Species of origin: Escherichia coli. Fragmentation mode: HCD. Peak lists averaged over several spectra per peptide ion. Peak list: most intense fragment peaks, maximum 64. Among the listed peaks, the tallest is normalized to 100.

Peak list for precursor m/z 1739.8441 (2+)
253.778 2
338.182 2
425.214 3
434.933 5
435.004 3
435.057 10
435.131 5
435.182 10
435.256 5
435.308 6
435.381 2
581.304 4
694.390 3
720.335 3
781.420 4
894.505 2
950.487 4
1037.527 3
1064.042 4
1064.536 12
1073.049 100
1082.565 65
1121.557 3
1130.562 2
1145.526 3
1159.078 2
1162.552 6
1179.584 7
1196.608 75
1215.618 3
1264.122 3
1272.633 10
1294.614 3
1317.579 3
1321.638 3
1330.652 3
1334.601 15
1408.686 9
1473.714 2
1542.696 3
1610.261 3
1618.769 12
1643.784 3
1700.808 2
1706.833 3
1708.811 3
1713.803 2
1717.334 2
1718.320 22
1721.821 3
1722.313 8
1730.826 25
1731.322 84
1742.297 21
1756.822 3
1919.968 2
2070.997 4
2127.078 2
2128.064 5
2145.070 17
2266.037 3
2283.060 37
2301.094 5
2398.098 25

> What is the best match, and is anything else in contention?
LEYQWTNNIGDAHTIGTRPDNGMLSLGVSYR
ID confidence: 0.99

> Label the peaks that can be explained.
[(338.18, "y(2)"), (425.21, "y(3)"), (581.30, "y(5)"), (694.39, "y(6)"), (720.34, "b(5)"), (781.42, "y(7)"), (894.51, "y(8)"), (1037.53, "y(19)^2"), (1064.04, "y(20)-18^2"), (1073.05, "y(20)^2"), (1082.57, "y(10)"), (1121.56, "y(21)-18^2"), (1130.56, "y(21)^2"), (1145.53, "b(9)-17"), (1159.08, "y(22)^2"), (1162.55, "b(9)"), (1179.58, "y(11)-17"), (1196.61, "y(11)"), (1215.62, "y(23)^2"), (1264.12, "y(24)-17^2"), (1272.63, "y(24)^2"), (1294.61, "y(12)-17"), (1317.58, "b(11)-17"), (1334.60, "b(11)"), (1408.69, "y(13)"), (1542.70, "b(13)"), (1610.26, "y(29)-17^2"), (1618.77, "y(29)^2"), (1730.83, "parent-18^2"), (1731.32, "parent-17^2"), (1756.82, "b(15)"), (1919.97, "y(18)-17"), (2071.00, "b(18)"), (2127.08, "y(20)-18"), (2128.06, "y(20)-17"), (2145.07, "y(20)"), (2266.04, "b(20)-17"), (2283.06, "b(20)")]

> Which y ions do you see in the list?
y2, y3, y5, y6, y7, y8, y10, y11, y13, y19, y20, y21, y22, y23, y24 and y29.

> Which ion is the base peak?
At m/z 1073.049: y(20)^2, corresponding to the last 20 residues (AHTIGTRPDNGMLSLGVSYR), charge 2+.

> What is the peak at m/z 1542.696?
Identity of m/z 1542.696: b(13) - the first 13 residues (LEYQWTNNIGDAH), charge 1+.

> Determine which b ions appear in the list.
b5, b9, b11, b13, b15, b18 and b20.